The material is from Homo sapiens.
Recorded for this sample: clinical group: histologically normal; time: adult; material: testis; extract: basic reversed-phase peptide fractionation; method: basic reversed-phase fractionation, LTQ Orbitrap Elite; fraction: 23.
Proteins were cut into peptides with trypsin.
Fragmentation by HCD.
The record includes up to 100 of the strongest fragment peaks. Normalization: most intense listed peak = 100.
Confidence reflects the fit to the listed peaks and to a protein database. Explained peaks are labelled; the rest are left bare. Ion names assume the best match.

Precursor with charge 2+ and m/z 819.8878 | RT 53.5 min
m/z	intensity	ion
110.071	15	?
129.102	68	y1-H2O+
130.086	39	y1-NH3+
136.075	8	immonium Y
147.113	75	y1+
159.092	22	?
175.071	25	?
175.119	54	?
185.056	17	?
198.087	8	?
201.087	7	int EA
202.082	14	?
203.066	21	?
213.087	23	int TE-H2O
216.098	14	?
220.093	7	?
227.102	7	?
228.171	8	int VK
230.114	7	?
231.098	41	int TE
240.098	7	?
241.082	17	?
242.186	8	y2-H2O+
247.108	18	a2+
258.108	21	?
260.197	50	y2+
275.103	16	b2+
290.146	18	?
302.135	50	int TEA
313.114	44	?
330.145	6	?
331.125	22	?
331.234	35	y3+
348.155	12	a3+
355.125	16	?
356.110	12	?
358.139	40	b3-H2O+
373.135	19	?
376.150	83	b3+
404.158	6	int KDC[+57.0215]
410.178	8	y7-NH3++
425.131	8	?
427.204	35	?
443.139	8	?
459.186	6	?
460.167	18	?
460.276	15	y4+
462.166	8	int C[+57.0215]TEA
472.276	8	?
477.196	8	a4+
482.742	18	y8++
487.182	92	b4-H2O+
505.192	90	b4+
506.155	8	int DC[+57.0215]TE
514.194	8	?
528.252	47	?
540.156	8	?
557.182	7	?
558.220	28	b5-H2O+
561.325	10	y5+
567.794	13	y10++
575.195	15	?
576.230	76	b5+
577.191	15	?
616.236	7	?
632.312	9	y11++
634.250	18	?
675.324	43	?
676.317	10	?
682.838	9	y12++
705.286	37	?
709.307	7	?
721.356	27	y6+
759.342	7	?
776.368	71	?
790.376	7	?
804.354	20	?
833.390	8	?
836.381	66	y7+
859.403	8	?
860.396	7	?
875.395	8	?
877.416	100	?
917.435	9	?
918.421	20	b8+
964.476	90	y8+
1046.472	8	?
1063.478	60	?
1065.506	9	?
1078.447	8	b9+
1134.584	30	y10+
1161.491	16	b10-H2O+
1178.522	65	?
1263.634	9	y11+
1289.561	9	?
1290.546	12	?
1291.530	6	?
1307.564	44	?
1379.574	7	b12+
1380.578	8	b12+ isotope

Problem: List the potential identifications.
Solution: [-17.0265]-QYTEAVKDC[+57.0215]TEALK
Posterior probability: 0.99
Looks chimeric with: DSQEDWTTFTHDR (2+, m/z 819.35): y1+ 175.119, b2+ 203.066, y2+ 290.146, b3+ 331.125, y3+ 427.204, b4+ 460.167, y4+ 528.252, b5+ 575.195, y5+ 675.324, y6+ 776.368, y7+ 877.416, y9+ 1178.522, y10+ 1307.564